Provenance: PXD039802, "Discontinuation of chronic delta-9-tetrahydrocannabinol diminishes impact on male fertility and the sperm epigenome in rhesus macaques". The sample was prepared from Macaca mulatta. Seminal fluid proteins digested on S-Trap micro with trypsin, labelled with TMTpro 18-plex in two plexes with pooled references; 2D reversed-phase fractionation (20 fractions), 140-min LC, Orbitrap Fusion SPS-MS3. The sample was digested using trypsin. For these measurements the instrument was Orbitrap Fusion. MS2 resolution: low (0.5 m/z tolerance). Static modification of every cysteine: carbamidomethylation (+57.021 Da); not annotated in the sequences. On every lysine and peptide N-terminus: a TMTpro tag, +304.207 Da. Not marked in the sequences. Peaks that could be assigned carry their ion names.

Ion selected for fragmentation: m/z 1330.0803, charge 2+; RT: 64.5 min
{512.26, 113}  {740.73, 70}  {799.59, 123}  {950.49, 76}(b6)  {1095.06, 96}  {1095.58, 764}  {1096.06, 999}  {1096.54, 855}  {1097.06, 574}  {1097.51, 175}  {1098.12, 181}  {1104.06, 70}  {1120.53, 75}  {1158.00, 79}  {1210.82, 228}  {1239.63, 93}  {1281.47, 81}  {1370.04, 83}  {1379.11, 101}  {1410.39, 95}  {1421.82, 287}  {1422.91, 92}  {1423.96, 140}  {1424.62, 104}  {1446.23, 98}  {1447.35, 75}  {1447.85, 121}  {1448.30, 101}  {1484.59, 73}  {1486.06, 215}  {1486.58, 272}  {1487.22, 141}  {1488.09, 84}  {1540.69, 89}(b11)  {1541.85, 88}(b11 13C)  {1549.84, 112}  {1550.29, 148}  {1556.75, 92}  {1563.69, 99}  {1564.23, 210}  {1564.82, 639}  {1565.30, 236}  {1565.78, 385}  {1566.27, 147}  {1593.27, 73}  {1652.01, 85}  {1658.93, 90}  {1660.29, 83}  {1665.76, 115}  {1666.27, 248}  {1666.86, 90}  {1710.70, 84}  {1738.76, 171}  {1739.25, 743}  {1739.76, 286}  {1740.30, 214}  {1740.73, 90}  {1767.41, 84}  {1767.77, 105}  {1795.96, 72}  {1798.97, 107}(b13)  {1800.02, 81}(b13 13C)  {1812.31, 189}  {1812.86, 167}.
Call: VSVCAETYNPDEEEEDTDPR (confidence 60%)
Precursor neutral mass: 2658.146 Da